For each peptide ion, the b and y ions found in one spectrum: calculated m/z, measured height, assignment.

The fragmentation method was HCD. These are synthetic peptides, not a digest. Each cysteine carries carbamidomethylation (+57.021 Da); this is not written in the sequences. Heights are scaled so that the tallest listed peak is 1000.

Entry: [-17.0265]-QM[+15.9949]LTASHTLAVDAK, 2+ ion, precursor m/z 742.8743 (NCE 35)
147.113(500)[y1] 218.150(1000)[y2] 259.075(520)[b2] 333.177(390)[y3] 372.159(160)[b3] 427.740(60)[y8++] 432.245(150)[y4] 471.256(60)[y9++] 473.206(210)[b4] 503.282(200)[y5]
506.775(50)[y10++] 544.244(30)[b5] 557.299(90)[y11++] 613.841(30)[y12++] 616.366(150)[y6] 631.276(20)[b6] 717.414(240)[y7] 768.334(60)[b7] 854.473(160)[y8] 869.382(90)[b8]
941.505(190)[y9] 982.466(80)[b9] 1012.542(130)[y10] 1053.503(120)[b10] 1113.590(60)[y11] 1152.572(30)[b11] 1226.674(10)[y12] 1267.599(70)[b12]

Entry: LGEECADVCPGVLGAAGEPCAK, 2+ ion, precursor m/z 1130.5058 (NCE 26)
429.198(30)[b4] 475.233(460)[y4] 589.229(80)[b5] 604.276(30)[y5] 660.266(30)[b6] 661.297(190)[y6] 732.334(150)[y7] 775.293(200)[b7] 803.372(70)[y8] 860.393(330)[y9]
874.361(240)[b8] 973.477(310)[y10] 1034.392(240)[b9] 1072.546(30)[y11] 1129.567(70)[y12] 1131.445(20)[b10] 1226.620(1000)[y13] 1287.534(110)[b12] 1386.650(720)[y14] 1400.618(90)[b13]
1485.719(130)[y15] 1599.714(70)[b16] 1600.746(160)[y16] 1671.783(100)[y17] 1785.778(90)[b18]

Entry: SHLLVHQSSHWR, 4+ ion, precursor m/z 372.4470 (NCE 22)
175.119(150)[y1] 225.098(800)[b2] 249.632(200)[y3++] 293.148(40)[y4++] 313.151(500)[y7+++] 336.664(160)[y5++] 338.182(360)[b3] 344.200(190)[b6++] 346.174(220)[y8+++] 361.198(700)[y2]
376.197(60)[b10+++] 383.869(310)[y9+++] 400.694(290)[y6++] 408.230(100)[b7++] 421.563(1000)[y10+++] 451.266(430)[b4] 451.746(40)[b8++] 467.250(250)[y11+++] 469.223(970)[y7++] 495.262(60)[b9++]
498.257(100)[y3] 518.757(610)[y8++] 550.335(260)[b5] 575.299(270)[y9++] 672.321(120)[y5] 800.380(230)[y6]

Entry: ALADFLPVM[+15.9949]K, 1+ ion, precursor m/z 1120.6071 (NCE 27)
294.148(50)[y2] 371.193(20)[b4] 490.269(1000)[y4] 518.261(100)[b5] 603.353(110)[y5] 631.345(110)[b6] 728.398(20)[b7] 750.422(100)[y6] 827.466(50)[b8] 865.449(20)[y7]
936.486(30)[y8] 974.502(30)[b9]

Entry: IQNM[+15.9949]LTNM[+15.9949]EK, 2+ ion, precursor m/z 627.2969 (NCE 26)
147.113(50)[y1] 242.150(610)[b2] 276.155(40)[y2] 356.193(100)[b3] 423.191(60)[y3] 503.228(90)[b4] 506.726(170)[y8++] 537.234(150)[y4] 570.755(320)[y9++] 616.312(40)[b5]
638.281(310)[y5] 717.360(20)[b6] 751.365(230)[y6] 898.401(120)[y7] 978.438(20)[b8] 1012.444(1000)[y8] 1107.481(20)[b9] 1140.502(30)[y9]

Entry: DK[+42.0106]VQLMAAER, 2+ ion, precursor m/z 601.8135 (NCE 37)
175.119(260)[y1] 286.140(1000)[b2] 304.162(40)[y2] 375.199(90)[y3] 385.208(250)[b3] 446.236(220)[y4] 513.267(40)[b4] 577.276(440)[y5] 690.360(530)[y6] 818.419(990)[y7]
899.466(10)[b8] 917.487(840)[y8]

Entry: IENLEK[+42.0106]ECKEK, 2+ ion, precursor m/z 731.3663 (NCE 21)
147.113(140)[y1] 243.134(170)[b2] 276.155(70)[y2] 357.177(250)[b3] 470.261(60)[b4] 553.282(50)[y8++] 564.281(150)[y4] 599.304(50)[b5] 610.303(1000)[y9++] 674.824(420)[y10++]
693.324(200)[y5] 769.409(40)[b6] 863.429(270)[y6] 898.452(50)[b7] 992.472(330)[y7] 1105.556(60)[y8] 1219.599(300)[y9] 1315.620(230)[b10]

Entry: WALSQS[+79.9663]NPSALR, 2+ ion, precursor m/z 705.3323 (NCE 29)
175.119(170)[y1] 258.124(1000)[b2] 288.203(100)[y2] 359.240(80)[y3] 371.208(250)[b3] 446.272(50)[y4] 458.240(50)[b4] 476.716(20)[y8++] 520.232(100)[y9++] 543.325(490)[y5]
576.774(150)[y10++] 586.298(40)[b5] 612.293(100)[y11++] 657.368(410)[y6] 824.366(210)[y7] 952.425(60)[y8] 1039.457(510)[y9] 1152.541(200)[y10] 1223.578(110)[y11]

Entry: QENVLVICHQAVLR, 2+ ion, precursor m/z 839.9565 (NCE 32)
175.119(160)[y1] 258.108(200)[b2] 288.203(80)[y2] 372.151(270)[b3] 387.271(60)[y3] 458.309(70)[y4] 471.220(200)[b4] 498.774(50)[y8++] 548.308(60)[y9++] 584.304(120)[b5]
586.367(130)[y5] 604.850(70)[y10++] 654.384(20)[y11++] 683.372(60)[b6] 711.406(70)[y12++] 723.426(230)[y6] 883.457(600)[y7] 996.541(1000)[y8] 1095.609(910)[y9] 1208.693(780)[y10]
1307.762(120)[y11] 1391.710(30)[b12] 1421.805(180)[y12]

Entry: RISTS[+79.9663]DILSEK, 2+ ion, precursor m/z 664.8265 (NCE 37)
147.113(1000)[y1] 270.192(240)[b2] 276.155(340)[y2] 363.187(930)[y3] 458.272(60)[b4] 476.271(270)[y4] 589.356(200)[y5] 740.297(660)[b6] 853.382(550)[b7] 966.466(120)[b8]

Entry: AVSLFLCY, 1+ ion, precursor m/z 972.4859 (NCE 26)
171.113(50)[b2] 258.145(170)[b3] 342.112(900)[y2] 371.229(480)[b4] 455.196(460)[y3] 518.297(1000)[b5] 602.264(400)[y4] 631.381(740)[b6] 715.348(150)[y5] 791.412(290)[b7]
802.380(150)[y6]

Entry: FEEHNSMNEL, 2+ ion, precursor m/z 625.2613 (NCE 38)
132.102(680)[y1] 277.118(360)[b2] 372.651(150)[b6++] 543.220(540)[b4] 657.263(560)[b5] 744.295(1000)[b6] 875.335(320)[b7] 989.378(320)[b8]

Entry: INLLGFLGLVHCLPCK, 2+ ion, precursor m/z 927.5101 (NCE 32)
147.113(90)[y1] 228.134(1000)[b2] 307.143(110)[y2] 341.218(780)[b3] 404.196(590)[y3] 454.302(60)[b4] 517.280(120)[y4] 658.392(100)[b6] 677.311(200)[y5] 700.862(80)[y12++]
757.405(120)[y13++] 813.947(140)[y14++] 814.370(370)[y6] 870.968(40)[y15++] 913.438(220)[y7] 941.582(60)[b9] 1026.522(130)[y8] 1083.544(640)[y9] 1177.709(40)[b11] 1196.628(390)[y10]
1337.740(130)[b12] 1343.696(150)[y11] 1400.718(660)[y12] 1450.824(130)[b13] 1513.802(180)[y13] 1626.886(70)[y14]